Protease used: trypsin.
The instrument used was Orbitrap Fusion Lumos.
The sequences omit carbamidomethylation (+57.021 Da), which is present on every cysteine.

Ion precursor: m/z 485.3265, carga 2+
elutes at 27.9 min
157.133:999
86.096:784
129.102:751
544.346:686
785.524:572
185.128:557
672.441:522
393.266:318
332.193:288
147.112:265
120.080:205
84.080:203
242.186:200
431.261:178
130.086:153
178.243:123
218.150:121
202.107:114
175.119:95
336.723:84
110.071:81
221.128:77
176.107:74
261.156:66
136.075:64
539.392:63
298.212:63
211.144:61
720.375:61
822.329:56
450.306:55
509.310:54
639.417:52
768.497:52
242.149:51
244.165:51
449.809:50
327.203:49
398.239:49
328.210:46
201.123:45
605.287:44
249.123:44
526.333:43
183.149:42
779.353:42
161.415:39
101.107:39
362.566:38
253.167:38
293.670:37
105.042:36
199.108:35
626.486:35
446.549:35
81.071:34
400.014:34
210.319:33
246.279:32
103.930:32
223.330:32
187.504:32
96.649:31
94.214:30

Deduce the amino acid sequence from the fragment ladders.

Precursor record: m/z 485.3265 | charge 2+ | neutral mass 968.638 Da.

y ions: C-terminus first, starting mass water plus a proton (19.018):
y1 147.112: +128.094 = K
y2 218.150: +71.038 = A
y3 332.193: +114.043 = N
y4 431.261: +99.068 = V
y5 544.346: +113.085 = L/I
y6 672.441: +128.095 = K
y7 785.524: +113.083 = L/I
Taking the last y ion from MH+ leaves 184.12 = tentatively A + L/I, order unknown

The b ions, taken from the N-terminus, build up from a proton (1.007):
b2 185.128: +184.121 = tentatively A + L/I, order unknown
b3 298.212: +113.084 = L/I
b5 539.392: +241.180 = tentatively K + L/I, order unknown

That gives [gap 184.121]LKLVNAK; these steps do not settle the rest. L = Leu or Ile.

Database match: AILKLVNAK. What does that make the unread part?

AI accounts for the 184.121 gap (calc. 184.121).
Peptide mass: 968.638 Da (calculated).

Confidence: 99%
What each peak is: {"147.112": "y1", "218.150": "y2", "332.193": "y3", "431.261": "y4", "544.346": "y5", "672.441": "y6", "336.723": "y6 2+", "785.524": "y7", "393.266": "y7 2+", "449.809": "y8 2+", "185.128": "b2", "298.212": "b3", "539.392": "b5", "129.102": "y1-H2O", "130.086": "y1-NH3", "201.123": "y2-NH3", "328.210": "y6-NH3 2+", "768.497": "y7-NH3", "157.133": "a2", "242.186": "internal-LK", "327.203": "internal-LVN", "398.239": "internal-LVNA", "84.080": "immonium K-NH3", "86.096": "immonium L/I", "101.107": "immonium K", "450.306": "y8 2+ isotope"}